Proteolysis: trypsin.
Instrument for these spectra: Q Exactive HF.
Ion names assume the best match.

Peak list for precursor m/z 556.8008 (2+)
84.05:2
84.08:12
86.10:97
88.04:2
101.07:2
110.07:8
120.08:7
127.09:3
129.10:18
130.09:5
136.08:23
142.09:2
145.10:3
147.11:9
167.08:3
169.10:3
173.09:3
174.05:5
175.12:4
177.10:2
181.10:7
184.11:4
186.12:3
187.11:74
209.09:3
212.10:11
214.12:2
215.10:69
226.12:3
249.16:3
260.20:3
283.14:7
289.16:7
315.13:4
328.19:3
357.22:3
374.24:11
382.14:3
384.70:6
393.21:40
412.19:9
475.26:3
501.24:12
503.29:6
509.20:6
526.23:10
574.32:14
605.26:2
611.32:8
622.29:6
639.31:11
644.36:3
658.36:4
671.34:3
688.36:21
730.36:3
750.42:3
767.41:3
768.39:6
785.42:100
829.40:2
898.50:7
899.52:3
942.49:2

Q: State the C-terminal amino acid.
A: Lysine (K)

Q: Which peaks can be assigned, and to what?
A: 147.11 y1 +K, 260.20 y2 +L, 374.24 y3 +N, 503.29 y4 +E, 574.32 y5 +A, 688.36 y6 +N, 785.42 y7 +P, 393.21 y7^2+, 898.50 y8 +I, 215.10 b2 +DV, 328.19 b3 +I, 129.10 y1-H2O, 130.09 y1-NH3, 357.22 y3-NH3, 671.34 y6-NH3, 767.41 y7-H2O, 768.39 y7-NH3, 384.70 y7-NH3^2+, 88.04 a1, 187.11 a2, 184.11 internal PN-CO, 212.10 internal PN, 283.14 internal PNA, 315.13 internal NAE, 412.19 internal PNAE, 526.23 internal PNAEN, 639.31 internal PNAENL, 84.05 immonium E-H2O, 84.08 immonium K-NH3, 86.10 immonium L/I

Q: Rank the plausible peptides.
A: DVIPNAENLK (99%)

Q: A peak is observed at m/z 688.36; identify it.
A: The signal at m/z 688.36 is annotated y6: the last 6 residues (NAENLK), charge 1+.

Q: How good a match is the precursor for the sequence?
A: The calculated value is m/z 556.8009, and the resulting error is -0.3 ppm.